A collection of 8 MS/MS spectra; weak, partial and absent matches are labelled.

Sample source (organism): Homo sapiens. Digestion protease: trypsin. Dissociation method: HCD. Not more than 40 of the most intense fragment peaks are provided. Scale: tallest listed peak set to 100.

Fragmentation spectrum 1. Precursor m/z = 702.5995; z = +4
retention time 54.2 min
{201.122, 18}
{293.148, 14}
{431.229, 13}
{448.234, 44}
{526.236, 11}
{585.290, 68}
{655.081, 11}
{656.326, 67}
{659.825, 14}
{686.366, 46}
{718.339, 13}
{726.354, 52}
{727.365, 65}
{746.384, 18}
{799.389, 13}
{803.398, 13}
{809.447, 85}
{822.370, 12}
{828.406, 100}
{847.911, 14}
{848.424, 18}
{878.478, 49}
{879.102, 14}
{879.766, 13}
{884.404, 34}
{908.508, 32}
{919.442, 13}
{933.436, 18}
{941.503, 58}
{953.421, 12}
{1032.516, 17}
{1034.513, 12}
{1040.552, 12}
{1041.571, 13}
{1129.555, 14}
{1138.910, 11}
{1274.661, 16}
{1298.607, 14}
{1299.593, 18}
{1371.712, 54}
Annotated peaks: 448.234 is y3 +C(+57.02)LR | 585.290 is y4 +H | 293.148 is y4^2+ | 656.326 is y5 +A | 727.365 is y6 +A | 828.406 is y7 +T | 941.503 is y8 +L | 1040.552 is y9 +V | 1274.661 is y11 +SF | 1371.712 is y12 +P | 686.366 is y12^2+ | 879.102 is y24^3+ | 1298.607 is b13 | 718.339 is b14^2+ +H | 933.436 is b18^2+ | 746.384 is y13-NH3^2+ | 431.229 is internal-PSFV | 526.236 is internal-PGSHF
Candidates, best first:
* GNPGSHFC(+57.02)GGTLIHPSFVLTAAHC(+57.02)LR with an M+1 precursor 0.90
Bonds covered: 11 of 25

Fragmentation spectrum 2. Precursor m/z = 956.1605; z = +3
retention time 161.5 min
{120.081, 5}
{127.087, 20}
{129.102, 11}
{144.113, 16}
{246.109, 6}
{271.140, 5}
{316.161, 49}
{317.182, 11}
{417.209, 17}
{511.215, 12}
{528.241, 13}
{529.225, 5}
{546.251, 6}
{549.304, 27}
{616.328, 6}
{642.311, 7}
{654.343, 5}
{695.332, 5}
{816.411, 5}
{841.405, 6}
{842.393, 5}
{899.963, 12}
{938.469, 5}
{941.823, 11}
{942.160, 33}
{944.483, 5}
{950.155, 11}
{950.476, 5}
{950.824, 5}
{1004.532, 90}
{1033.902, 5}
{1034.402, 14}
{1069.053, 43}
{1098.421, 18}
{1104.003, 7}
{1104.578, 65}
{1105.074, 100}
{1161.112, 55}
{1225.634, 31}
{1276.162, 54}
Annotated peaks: 549.304 is y5 | 1004.532 is y18^2+ | 1069.053 is y19^2+ +E | 1104.578 is y20^2+ +A | 1161.112 is y21^2+ +L | 1225.634 is y22^2+ +E | 1276.162 is y23^2+ +T | 316.161 is b3 +(+43.01)-SGK | 417.209 is b4 +T | 546.251 is b5 +E | 129.102 is y1-H2O | 528.241 is b5-H2O | 529.225 is b5-NH3 | 642.311 is b6-NH3 | 841.405 is b8-H2O | 842.393 is b8-NH3 | 950.155 is prec-H2O^3+ | 950.476 is prec-NH3^3+ | 1105.074 is y20^2+ isotope
Candidates, best first:
* (+43.01)-SGKTELAEPIAIRPTSETVMYPAYAK 0.85
* none of these 0.15
Bonds covered: 7 of 25

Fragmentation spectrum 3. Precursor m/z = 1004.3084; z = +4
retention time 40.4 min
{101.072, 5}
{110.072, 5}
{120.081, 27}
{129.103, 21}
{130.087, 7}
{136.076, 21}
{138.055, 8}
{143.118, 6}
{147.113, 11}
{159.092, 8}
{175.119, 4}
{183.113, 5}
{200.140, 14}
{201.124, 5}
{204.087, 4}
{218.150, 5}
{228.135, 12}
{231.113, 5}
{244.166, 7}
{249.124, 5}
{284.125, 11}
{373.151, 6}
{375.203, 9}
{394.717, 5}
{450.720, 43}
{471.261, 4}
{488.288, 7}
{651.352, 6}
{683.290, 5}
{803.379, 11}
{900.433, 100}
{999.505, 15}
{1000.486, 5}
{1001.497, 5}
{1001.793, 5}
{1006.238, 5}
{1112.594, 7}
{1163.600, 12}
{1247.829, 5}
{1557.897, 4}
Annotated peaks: 147.113 is y1 +K | 218.150 is y2 +A | 803.379 is y7 | 900.433 is y8 +P | 450.720 is y8^2+ | 999.505 is y9 +V | 1112.594 is y10 +L | 228.135 is b2 +QV | 375.203 is b3 +F | 488.288 is b4 +L | 651.352 is b5 +Y | 1557.897 is b27^2+ | 129.103 is y1-H2O | 130.087 is y1-NH3 | 201.124 is y2-NH3 | 471.261 is b4-NH3 | 101.072 is a1 | 200.140 is a2 | 683.290 is internal-PPETEE | 120.081 is Imm-F | 136.076 is Imm-Y
Candidates, best first:
* QVFLYPEKDEPTYILNIKRGIISALLVPPETEEAK 0.90
Bonds covered: 10 of 34

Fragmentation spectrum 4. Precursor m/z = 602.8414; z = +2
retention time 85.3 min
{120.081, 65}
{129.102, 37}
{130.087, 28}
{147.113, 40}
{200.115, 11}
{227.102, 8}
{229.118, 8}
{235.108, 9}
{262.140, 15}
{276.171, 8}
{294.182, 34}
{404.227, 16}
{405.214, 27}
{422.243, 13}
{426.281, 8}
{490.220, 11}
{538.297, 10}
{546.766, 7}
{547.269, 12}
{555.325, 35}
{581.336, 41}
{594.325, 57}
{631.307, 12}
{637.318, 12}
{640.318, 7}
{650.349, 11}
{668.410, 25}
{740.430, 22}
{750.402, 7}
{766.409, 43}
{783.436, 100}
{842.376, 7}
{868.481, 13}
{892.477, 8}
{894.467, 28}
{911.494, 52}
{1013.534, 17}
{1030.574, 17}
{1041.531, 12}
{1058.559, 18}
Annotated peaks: 147.113 is y1 +K | 294.182 is y2 +F | 422.243 is y3 +Q | 650.349 is y5 +LD | 892.477 is y7 +LE | 200.115 is b1 +(+43.01)-R | 426.281 is b3 +IL | 555.325 is b4 +E | 668.410 is b5 +L | 783.436 is b6 +D | 911.494 is b7 +Q | 1058.559 is b8 +F | 129.102 is y1-H2O | 130.087 is y1-NH3 | 276.171 is y2-H2O | 404.227 is y3-H2O | 405.214 is y3-NH3 | 538.297 is b4-NH3 | 766.409 is b6-NH3 | 894.467 is b7-NH3 | 1041.531 is b8-NH3 | 1030.574 is a8 | 594.325 is prec-NH3^2+ | 229.118 is internal-LD | 120.081 is Imm-F
Candidates, best first:
* (+43.01)-RILELDQFK 0.99
Bonds covered: 8 of 8

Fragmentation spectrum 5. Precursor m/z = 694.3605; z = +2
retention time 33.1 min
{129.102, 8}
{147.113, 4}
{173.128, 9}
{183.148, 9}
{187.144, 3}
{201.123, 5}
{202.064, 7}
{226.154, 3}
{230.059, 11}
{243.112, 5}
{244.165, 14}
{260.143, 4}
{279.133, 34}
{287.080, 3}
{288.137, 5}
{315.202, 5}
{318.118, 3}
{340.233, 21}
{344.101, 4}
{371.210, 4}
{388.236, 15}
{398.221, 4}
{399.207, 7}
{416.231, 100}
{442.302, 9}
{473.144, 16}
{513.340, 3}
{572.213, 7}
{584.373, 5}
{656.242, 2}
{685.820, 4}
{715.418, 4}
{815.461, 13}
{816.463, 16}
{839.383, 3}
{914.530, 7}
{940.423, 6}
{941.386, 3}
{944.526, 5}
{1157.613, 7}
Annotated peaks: 147.113 is y1 +K | 442.302 is y4 +PVV | 513.340 is y5 +A | 584.373 is y6 +A | 715.418 is y7 +M | 816.463 is y8 +T | 944.526 is y9 +Q | 201.123 is b2 +TV | 129.102 is y1-H2O | 173.128 is a2
Candidates, best first:
* TVN(+0.98)QQTMAAPVVK 0.50
* TVNQ(+0.98)QTMAAPVVK 0.35
* none of these 0.15
The fragments leave the site open.

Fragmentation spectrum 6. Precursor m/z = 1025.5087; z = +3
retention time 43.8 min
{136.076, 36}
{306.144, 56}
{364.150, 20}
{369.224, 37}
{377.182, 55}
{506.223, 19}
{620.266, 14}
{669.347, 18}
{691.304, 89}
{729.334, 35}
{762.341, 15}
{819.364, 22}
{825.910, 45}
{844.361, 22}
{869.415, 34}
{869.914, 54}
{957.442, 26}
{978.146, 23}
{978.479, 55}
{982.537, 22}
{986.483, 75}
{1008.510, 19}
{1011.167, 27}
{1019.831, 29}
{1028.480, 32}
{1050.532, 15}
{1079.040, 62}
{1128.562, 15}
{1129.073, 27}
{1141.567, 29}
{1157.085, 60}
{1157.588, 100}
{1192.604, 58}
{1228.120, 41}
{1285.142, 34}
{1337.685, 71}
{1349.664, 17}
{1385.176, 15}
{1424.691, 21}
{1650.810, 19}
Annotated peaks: 369.224 is y3 +PPR | 729.334 is y6 +AC(+57.02)E | 844.361 is y7 +D | 957.442 is y8 +I | 1028.480 is y9 +A | 1141.567 is y10 +L | 1337.685 is y12 +PV | 669.347 is y12^2+ | 1650.810 is y15 +PSE | 825.910 is y15^2+ | 986.483 is y18^2+ +PSH | 1050.532 is y19^2+ +K | 1079.040 is y20^2+ +G | 1157.085 is y22^2+ +GV | 1192.604 is y23^2+ +A | 1228.120 is y24^2+ +A | 1285.142 is y25^2+ +N | 1349.664 is y26^2+ +E | 1385.176 is y27^2+ +A | 978.146 is y28^3+ +Y | 306.144 is b2 +(+43.01)-VY | 377.182 is b3 +A | 506.223 is b4 +E | 620.266 is b5 +N | 691.304 is b6 +A | 762.341 is b7 +A | 819.364 is b8 +G | 1424.691 is b14 | 869.415 is b17^2+ +PSE | 1019.831 is prec-NH3^3+ | 364.150 is internal-YAE | 136.076 is Imm-Y | 869.914 is b17^2+ isotope | 978.479 is y28^3+ isotope | 1157.588 is y22^2+ isotope
Candidates, best first:
* (+43.01)-VYAENAAGVGKPSHPSEPVLAIDAC(+57.02)EPPR 0.99
Bonds covered: 19 of 28

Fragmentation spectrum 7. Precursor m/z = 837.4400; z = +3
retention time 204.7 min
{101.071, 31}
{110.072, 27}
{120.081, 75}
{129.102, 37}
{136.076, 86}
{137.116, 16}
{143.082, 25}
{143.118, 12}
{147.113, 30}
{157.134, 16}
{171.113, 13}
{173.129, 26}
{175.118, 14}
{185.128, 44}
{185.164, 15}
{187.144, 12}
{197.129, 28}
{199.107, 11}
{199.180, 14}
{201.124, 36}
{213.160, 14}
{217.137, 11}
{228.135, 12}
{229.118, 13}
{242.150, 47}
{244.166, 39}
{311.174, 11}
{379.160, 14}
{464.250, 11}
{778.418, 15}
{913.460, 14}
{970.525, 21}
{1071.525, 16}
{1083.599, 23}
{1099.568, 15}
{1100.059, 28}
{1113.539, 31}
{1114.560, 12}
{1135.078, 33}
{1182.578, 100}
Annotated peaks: 147.113 is y1 +K | 244.166 is y2 +P | 970.525 is y9 | 1083.599 is y10 +L | 1099.568 is y21^2+ | 1135.078 is y22^2+ +A | 143.082 is b2 +AA | 242.150 is b3 +V | 1071.525 is b11 | 1182.578 is b24^2+ | 129.102 is y1-H2O | 228.135 is internal-VAG
Candidates, best first:
* AAVAGEDGRMIAGQ(+0.98)VLDINLAAEPK 0.85
* none of these 0.15
Bonds covered: 8 of 24

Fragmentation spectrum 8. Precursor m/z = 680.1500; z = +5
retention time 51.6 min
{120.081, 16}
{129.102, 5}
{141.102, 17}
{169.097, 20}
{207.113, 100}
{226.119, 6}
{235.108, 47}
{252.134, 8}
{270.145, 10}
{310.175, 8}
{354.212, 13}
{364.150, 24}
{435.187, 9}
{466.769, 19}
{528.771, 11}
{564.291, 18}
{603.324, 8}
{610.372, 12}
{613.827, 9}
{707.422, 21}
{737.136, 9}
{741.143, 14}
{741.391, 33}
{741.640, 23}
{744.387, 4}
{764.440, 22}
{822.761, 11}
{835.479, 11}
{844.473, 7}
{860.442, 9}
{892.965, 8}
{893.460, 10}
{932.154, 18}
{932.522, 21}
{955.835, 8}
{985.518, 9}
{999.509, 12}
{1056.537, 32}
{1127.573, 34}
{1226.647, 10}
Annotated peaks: 310.175 is y2 +YK | 999.509 is y8 | 1056.537 is y9 +G | 528.771 is y9^2+ | 1127.573 is y10 +A | 564.291 is y10^2+ | 1226.647 is y11 +V | 613.827 is y11^2+ | 985.518 is y17^2+ | 860.442 is y23^3+ | 235.108 is b2 +SF | 364.150 is b3 +E | 435.187 is b4 +A | 129.102 is y1-H2O | 207.113 is a2 | 141.102 is internal-AP-CO | 169.097 is internal-AP | 252.134 is internal-PAT-H2O | 270.145 is internal-PAT | 120.081 is Imm-F
Candidates, best first:
* SFEAPATINSASLHPEKEFLVAGGEDFKLYK with an M+1 precursor 0.90
Bonds covered: 10 of 30